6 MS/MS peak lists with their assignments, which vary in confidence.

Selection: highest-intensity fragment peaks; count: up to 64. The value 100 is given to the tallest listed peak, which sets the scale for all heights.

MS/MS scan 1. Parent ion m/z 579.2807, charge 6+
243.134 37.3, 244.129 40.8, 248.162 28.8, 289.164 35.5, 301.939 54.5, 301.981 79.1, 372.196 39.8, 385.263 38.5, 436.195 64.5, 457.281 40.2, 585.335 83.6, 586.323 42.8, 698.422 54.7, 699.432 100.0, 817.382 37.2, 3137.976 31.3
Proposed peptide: KTNLAGLMDGYFHHEASIEGGQHLN(deam)VNVM(ox)NR via the M+1 peak
Reliability: 25%
Not ruled out: KTNLAGLMDGYFHHEASIEGGQHLNVN(deam)VM(ox)NR via the M+1 peak, probability 20%; KTNLAGLMDGYFHHEASIEGGQ(deam)HLNVNVM(ox)NR via the M+1 peak, probability 5%; KTNLAGLMDGYFHHEASIEGGQHLNVNVM(ox)NR via the M+2 peak, probability 5%
Explained peaks for the leading candidate:
243.134 37.3 ?, 244.129 40.8 ?, 248.162 28.8 ?, 289.164 35.5 y2, 301.939 54.5 ?, 301.981 79.1 ?, 372.196 39.8 ?, 385.263 38.5 ?, 436.195 64.5 y3, 457.281 40.2 b4, 585.335 83.6 b6, 586.323 42.8 ?, 698.422 54.7 b7, 699.432 100.0 ?, 817.382 37.2 ?, 3137.976 31.3 ?

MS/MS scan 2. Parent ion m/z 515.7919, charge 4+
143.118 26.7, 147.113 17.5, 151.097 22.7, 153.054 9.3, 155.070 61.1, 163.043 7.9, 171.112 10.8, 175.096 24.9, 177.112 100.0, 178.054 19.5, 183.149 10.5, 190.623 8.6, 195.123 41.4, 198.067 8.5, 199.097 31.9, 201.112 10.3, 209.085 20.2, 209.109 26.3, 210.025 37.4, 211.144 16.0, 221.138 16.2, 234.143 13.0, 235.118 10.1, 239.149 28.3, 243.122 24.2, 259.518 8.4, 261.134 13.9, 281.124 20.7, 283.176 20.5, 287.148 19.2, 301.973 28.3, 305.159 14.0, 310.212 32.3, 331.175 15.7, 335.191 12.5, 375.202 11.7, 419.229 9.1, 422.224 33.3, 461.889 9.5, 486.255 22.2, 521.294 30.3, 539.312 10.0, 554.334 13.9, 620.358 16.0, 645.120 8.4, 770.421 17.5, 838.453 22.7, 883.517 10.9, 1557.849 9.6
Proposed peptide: KDELPKVM(ox)AGLGIAVVSTSK via the M+1 peak
Reliability: 90%
Bond coverage: 8 of 19; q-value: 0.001
Explained peaks:
143.118 26.7 ?, 147.113 17.5 y1, 151.097 22.7 ?, 153.054 9.3 ?, 155.070 61.1 ?, 163.043 7.9 ?, 171.112 10.8 ?, 175.096 24.9 ?, 177.112 100.0 ?, 178.054 19.5 ?, 183.149 10.5 ?, 190.623 8.6 ?, 195.123 41.4 ?, 198.067 8.5 ?, 199.097 31.9 ?, 201.112 10.3 ?, 209.085 20.2 ?, 209.109 26.3 ?, 210.025 37.4 ?, 211.144 16.0 ?, 221.138 16.2 ?, 234.143 13.0 y2, 235.118 10.1 b4-NH3^2+, 239.149 28.3 ?, 243.122 24.2 ?, 259.518 8.4 ?, 261.134 13.9 ?, 281.124 20.7 ?, 283.176 20.5 ?, 287.148 19.2 ?, 301.973 28.3 ?, 305.159 14.0 ?, 310.212 32.3 ?, 331.175 15.7 ?, 335.191 12.5 y3, 375.202 11.7 ?, 419.229 9.1 b12^3+, 422.224 33.3 y4, 461.889 9.5 ?, 486.255 22.2 b4, 521.294 30.3 y5, 539.312 10.0 ?, 554.334 13.9 ?, 620.358 16.0 y6, 645.120 8.4 ?, 770.421 17.5 ?, 838.453 22.7 ?, 883.517 10.9 ?, 1557.849 9.6 ?

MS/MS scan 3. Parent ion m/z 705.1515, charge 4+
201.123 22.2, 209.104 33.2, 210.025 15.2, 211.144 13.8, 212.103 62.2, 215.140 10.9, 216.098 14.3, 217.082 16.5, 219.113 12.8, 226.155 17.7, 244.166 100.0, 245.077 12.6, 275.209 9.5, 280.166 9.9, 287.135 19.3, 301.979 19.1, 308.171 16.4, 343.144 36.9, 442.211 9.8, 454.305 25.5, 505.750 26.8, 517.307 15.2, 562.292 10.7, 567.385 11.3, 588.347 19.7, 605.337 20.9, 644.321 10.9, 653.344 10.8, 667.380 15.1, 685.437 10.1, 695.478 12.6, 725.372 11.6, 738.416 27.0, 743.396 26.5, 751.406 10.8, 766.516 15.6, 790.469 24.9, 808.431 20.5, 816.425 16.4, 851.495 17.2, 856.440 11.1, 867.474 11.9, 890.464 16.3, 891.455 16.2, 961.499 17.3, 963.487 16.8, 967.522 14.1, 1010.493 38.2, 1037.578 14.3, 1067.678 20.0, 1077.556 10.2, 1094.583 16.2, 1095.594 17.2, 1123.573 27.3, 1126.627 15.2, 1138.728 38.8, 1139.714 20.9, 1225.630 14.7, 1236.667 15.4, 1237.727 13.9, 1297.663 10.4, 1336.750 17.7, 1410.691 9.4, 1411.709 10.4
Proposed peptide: AHVKGESTEALLPNMVATSLAKLPIPK via the M+2 peak
Reliability: 90%
Bond coverage: 12 of 26; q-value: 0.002
Explained peaks:
201.123 22.2 ?, 209.104 33.2 b2, 210.025 15.2 ?, 211.144 13.8 ?, 212.103 62.2 ?, 215.140 10.9 ?, 216.098 14.3 ?, 217.082 16.5 ?, 219.113 12.8 ?, 226.155 17.7 y2-H2O, 244.166 100.0 y2, 245.077 12.6 ?, 275.209 9.5 ?, 280.166 9.9 ?, 287.135 19.3 ?, 301.979 19.1 ?, 308.171 16.4 b3, 343.144 36.9 int(PNM), 442.211 9.8 int(PNMV), 454.305 25.5 y4, 505.750 26.8 b10^2+, 517.307 15.2 ?, 562.292 10.7 b11^2+, 567.385 11.3 y5, 588.347 19.7 ?, 605.337 20.9 ?, 644.321 10.9 ?, 653.344 10.8 ?, 667.380 15.1 ?, 685.437 10.1 ?, 695.478 12.6 y6, 725.372 11.6 ?, 738.416 27.0 ?, 743.396 26.5 ?, 751.406 10.8 ?, 766.516 15.6 y7, 790.469 24.9 y15^2+, 808.431 20.5 ?, 816.425 16.4 ?, 851.495 17.2 ?, 856.440 11.1 ?, 867.474 11.9 ?, 890.464 16.3 ?, 891.455 16.2 ?, 961.499 17.3 ?, 963.487 16.8 ?, 967.522 14.1 ?, 1010.493 38.2 b10, 1037.578 14.3 ?, 1067.678 20.0 y10, 1077.556 10.2 ?, 1094.583 16.2 ?, 1095.594 17.2 ?, 1123.573 27.3 b11, 1126.627 15.2 ?, 1138.728 38.8 y11, 1139.714 20.9 ?, 1225.630 14.7 ?, 1236.667 15.4 b12, 1237.727 13.9 ?, 1297.663 10.4 ?, 1336.750 17.7 ?, 1410.691 9.4 ?, 1411.709 10.4 ?

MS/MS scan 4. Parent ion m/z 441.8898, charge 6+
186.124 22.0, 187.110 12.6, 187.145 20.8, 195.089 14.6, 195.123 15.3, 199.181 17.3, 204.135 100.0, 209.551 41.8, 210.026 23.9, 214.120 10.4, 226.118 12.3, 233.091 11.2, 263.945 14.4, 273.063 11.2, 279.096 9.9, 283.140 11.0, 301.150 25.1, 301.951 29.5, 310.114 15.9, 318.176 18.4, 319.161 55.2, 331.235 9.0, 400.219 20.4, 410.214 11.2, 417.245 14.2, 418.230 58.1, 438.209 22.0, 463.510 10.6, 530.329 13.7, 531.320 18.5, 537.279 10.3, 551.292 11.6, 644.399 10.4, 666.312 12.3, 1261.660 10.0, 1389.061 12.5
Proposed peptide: YDSTHGRFDGTVEVKDGHLIVN(deam)GK via the M+1 peak
Reliability: 90%
Bond coverage: 6 of 23
Explained peaks:
186.124 22.0 y2-H2O, 187.110 12.6 y2-NH3, 187.145 20.8 ?, 195.089 14.6 ?, 195.123 15.3 ?, 199.181 17.3 ?, 204.135 100.0 y2, 209.551 41.8 ?, 210.026 23.9 ?, 214.120 10.4 ?, 226.118 12.3 ?, 233.091 11.2 ?, 263.945 14.4 ?, 273.063 11.2 ?, 279.096 9.9 b2, 283.140 11.0 ?, 301.150 25.1 y3-H2O, 301.951 29.5 ?, 310.114 15.9 int(DGH), 318.176 18.4 ?, 319.161 55.2 y3, 331.235 9.0 ?, 400.219 20.4 y4-H2O, 410.214 11.2 ?, 417.245 14.2 ?, 418.230 58.1 y4, 438.209 22.0 int(KDGH), 463.510 10.6 ?, 530.329 13.7 ?, 531.320 18.5 y5, 537.279 10.3 ?, 551.292 11.6 ?, 644.399 10.4 y6, 666.312 12.3 ?, 1261.660 10.0 ?, 1389.061 12.5 ?

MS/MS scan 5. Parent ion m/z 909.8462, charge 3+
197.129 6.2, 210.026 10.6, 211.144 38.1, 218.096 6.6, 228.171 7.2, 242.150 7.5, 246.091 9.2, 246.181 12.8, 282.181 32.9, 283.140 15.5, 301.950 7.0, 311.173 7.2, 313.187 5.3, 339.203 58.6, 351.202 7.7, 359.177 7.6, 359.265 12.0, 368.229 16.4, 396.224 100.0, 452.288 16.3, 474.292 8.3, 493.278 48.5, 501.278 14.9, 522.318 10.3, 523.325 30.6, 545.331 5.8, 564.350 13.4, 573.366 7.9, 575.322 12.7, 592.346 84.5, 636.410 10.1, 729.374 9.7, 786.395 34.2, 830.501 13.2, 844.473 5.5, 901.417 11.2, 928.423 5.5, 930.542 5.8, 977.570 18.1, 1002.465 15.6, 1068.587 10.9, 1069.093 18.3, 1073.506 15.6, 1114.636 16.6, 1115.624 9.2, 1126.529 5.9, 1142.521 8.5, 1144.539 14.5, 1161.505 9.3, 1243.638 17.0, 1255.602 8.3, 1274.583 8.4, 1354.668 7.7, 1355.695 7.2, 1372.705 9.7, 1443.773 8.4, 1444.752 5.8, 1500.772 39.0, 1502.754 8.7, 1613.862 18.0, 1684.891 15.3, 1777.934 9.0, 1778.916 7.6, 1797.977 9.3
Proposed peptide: LEDNLPRLQTVLFQQQLGTLRDK via the M+2 peak
Reliability: 55%
Explained peaks:
197.129 6.2 ?, 210.026 10.6 ?, 211.144 38.1 ?, 218.096 6.6 ?, 228.171 7.2 ?, 242.150 7.5 ?, 246.091 9.2 ?, 246.181 12.8 ?, 282.181 32.9 ?, 283.140 15.5 ?, 301.950 7.0 ?, 311.173 7.2 ?, 313.187 5.3 ?, 339.203 58.6 ?, 351.202 7.7 ?, 359.177 7.6 ?, 359.265 12.0 ?, 368.229 16.4 ?, 396.224 100.0 ?, 452.288 16.3 ?, 474.292 8.3 ?, 493.278 48.5 ?, 501.278 14.9 ?, 522.318 10.3 ?, 523.325 30.6 ?, 545.331 5.8 ?, 564.350 13.4 ?, 573.366 7.9 ?, 575.322 12.7 ?, 592.346 84.5 ?, 636.410 10.1 ?, 729.374 9.7 ?, 786.395 34.2 ?, 830.501 13.2 ?, 844.473 5.5 ?, 901.417 11.2 ?, 928.423 5.5 ?, 930.542 5.8 y8, 977.570 18.1 ?, 1002.465 15.6 ?, 1068.587 10.9 ?, 1069.093 18.3 ?, 1073.506 15.6 ?, 1114.636 16.6 ?, 1115.624 9.2 ?, 1126.529 5.9 ?, 1142.521 8.5 ?, 1144.539 14.5 ?, 1161.505 9.3 ?, 1243.638 17.0 ?, 1255.602 8.3 ?, 1274.583 8.4 ?, 1354.668 7.7 ?, 1355.695 7.2 ?, 1372.705 9.7 ?, 1443.773 8.4 ?, 1444.752 5.8 ?, 1500.772 39.0 ?, 1502.754 8.7 ?, 1613.862 18.0 ?, 1684.891 15.3 ?, 1777.934 9.0 b15-H2O, 1778.916 7.6 b15-NH3, 1797.977 9.3 ?

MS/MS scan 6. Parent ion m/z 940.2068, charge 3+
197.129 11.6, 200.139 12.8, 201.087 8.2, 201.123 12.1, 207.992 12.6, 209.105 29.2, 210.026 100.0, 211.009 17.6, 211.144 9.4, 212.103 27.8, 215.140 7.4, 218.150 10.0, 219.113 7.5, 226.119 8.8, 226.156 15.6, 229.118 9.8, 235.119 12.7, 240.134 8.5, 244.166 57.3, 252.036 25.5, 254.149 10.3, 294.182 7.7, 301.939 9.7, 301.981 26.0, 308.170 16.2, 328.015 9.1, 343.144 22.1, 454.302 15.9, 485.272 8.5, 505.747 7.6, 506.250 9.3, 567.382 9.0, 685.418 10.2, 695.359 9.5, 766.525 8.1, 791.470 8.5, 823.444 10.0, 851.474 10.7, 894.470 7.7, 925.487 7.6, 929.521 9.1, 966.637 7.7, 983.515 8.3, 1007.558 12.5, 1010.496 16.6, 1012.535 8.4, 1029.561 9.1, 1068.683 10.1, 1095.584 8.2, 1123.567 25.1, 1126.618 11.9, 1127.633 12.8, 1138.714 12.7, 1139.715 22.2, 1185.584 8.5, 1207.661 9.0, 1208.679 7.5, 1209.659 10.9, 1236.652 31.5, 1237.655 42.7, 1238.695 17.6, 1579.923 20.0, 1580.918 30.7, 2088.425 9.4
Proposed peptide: AHVKGESTEALLPNMVATSLAKLPIPK via the M+3 peak
Reliability: 90%
Bond coverage: 11 of 26; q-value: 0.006
Explained peaks:
197.129 11.6 ?, 200.139 12.8 ?, 201.087 8.2 ?, 201.123 12.1 ?, 207.992 12.6 ?, 209.105 29.2 b2, 210.026 100.0 ?, 211.009 17.6 ?, 211.144 9.4 ?, 212.103 27.8 ?, 215.140 7.4 ?, 218.150 10.0 ?, 219.113 7.5 ?, 226.119 8.8 ?, 226.156 15.6 y2-H2O, 229.118 9.8 ?, 235.119 12.7 ?, 240.134 8.5 ?, 244.166 57.3 y2, 252.036 25.5 ?, 254.149 10.3 ?, 294.182 7.7 ?, 301.939 9.7 ?, 301.981 26.0 ?, 308.170 16.2 b3, 328.015 9.1 ?, 343.144 22.1 int(PNM), 454.302 15.9 y4, 485.272 8.5 ?, 505.747 7.6 b10^2+, 506.250 9.3 b10^2+ isotope, 567.382 9.0 y5, 685.418 10.2 ?, 695.359 9.5 ?, 766.525 8.1 y7, 791.470 8.5 ?, 823.444 10.0 ?, 851.474 10.7 ?, 894.470 7.7 ?, 925.487 7.6 b18^2+, 929.521 9.1 ?, 966.637 7.7 y9, 983.515 8.3 ?, 1007.558 12.5 ?, 1010.496 16.6 b10, 1012.535 8.4 ?, 1029.561 9.1 ?, 1068.683 10.1 ?, 1095.584 8.2 a11, 1123.567 25.1 b11, 1126.618 11.9 ?, 1127.633 12.8 ?, 1138.714 12.7 y11, 1139.715 22.2 y11 isotope, 1185.584 8.5 ?, 1207.661 9.0 ?, 1208.679 7.5 ?, 1209.659 10.9 ?, 1236.652 31.5 b12, 1237.655 42.7 b12 isotope, 1238.695 17.6 ?, 1579.923 20.0 y15, 1580.918 30.7 y15 isotope, 2088.425 9.4 ?

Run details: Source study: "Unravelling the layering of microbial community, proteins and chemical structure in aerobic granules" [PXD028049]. Protease: trypsin. MS/MS acquired on Q Exactive HF.